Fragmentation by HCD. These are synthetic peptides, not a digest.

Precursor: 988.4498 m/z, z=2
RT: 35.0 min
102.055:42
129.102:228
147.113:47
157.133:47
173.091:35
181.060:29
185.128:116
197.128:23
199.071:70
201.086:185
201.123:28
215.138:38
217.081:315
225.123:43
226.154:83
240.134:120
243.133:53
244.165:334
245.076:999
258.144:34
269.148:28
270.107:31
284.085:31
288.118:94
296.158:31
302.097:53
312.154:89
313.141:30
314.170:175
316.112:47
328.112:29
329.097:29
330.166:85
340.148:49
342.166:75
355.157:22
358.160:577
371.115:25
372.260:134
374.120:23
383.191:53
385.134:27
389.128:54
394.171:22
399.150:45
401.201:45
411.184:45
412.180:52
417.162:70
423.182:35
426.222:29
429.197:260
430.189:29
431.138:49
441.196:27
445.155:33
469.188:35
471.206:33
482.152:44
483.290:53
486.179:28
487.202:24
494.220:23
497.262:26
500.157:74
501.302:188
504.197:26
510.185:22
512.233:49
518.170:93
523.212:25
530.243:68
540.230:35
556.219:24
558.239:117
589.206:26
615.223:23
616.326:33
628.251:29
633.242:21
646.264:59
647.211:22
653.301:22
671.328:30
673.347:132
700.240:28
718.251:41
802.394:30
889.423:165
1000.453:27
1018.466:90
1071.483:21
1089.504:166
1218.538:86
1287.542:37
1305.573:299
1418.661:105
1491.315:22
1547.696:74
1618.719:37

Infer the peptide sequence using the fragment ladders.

The precursor ion at m/z 988.4498 carries charge 2+, so its neutral mass is 1974.885 Da.

Reading the y ions from the C-terminus, with water plus a proton (19.018) as the start:
y1 147.113: +128.095 = K
y2 244.165: +97.052 = P
y3 372.260: +128.095 = K
y4 501.302: +129.042 = E
y5 616.326: +115.024 = D
y6 673.347: +57.021 = G
y7 802.394: +129.047 = E
y8 889.423: +87.029 = S
y9 1018.466: +129.043 = E
y10 1089.504: +71.038 = A
y11 1218.538: +129.034 = E
y12 1305.573: +87.035 = S
y13 1418.661: +113.088 = L/I
y14 1547.696: +129.035 = E
MH+ - last y ion: 428.20 = an unread stretch

b ladder, read from the N-terminal end, beginning with a proton (1.007):
b2 245.076: +244.069 = a gap (could be D + E, or M(+15.99) + P, in either order)
b3 358.160: +113.084 = L/I
b4 429.197: +71.037 = A
b5 558.239: +129.042 = E
b6 671.328: +113.089 = L/I

The steps fix {244.069}LAELSEAESEGDEKPK, where a mass stands for residues that they leave open. Read L as L or I.

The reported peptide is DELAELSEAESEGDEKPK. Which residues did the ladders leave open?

DE weighs 244.070, for the gap of 244.069.
Total: 1974.891 Da calculated, 1974.885 Da from the precursor.

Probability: 0.99
Identified fragments: [(102.06, "imm E"), (129.10, "y1-H2O"), (147.11, "y1"), (157.13, "internal LA-CO"), (173.09, "internal AE-CO"), (185.13, "internal LA"), (201.09, "internal AE"), (201.12, "internal LS"), (215.14, "internal EL-CO"), (217.08, "a2"), (225.12, "internal EL-H2O"), (226.15, "y2-H2O"), (240.13, "internal EK-H2O"), (243.13, "internal EL"), (244.17, "y2"), (245.08, "b2"), (258.14, "internal EK"), (270.11, "internal SEA-H2O"), (284.09, "internal EGD-H2O"), (288.12, "internal SEA"), (296.16, "internal ELA-H2O"), (302.10, "internal EGD"), (314.17, "internal ELA"), (330.17, "a3"), (340.15, "b3-H2O"), (358.16, "b3"), (372.26, "y3"), (389.13, "internal SEGD"), (401.20, "a4"), (411.18, "b4-H2O"), (417.16, "internal SEAE"), (429.20, "b4"), (430.19, "internal GDEK"), (431.14, "internal EGDE"), (483.29, "y4-H2O"), (501.30, "y4"), (530.24, "a5"), (540.23, "b5-H2O"), (558.24, "b5"), (616.33, "y5"), (671.33, "b6"), (673.35, "y6"), (802.39, "y7"), (889.42, "y8"), (1000.45, "y9-H2O"), (1018.47, "y9"), (1071.48, "y10-H2O"), (1089.50, "y10"), (1218.54, "y11"), (1305.57, "y12"), (1418.66, "y13"), (1547.70, "y14")]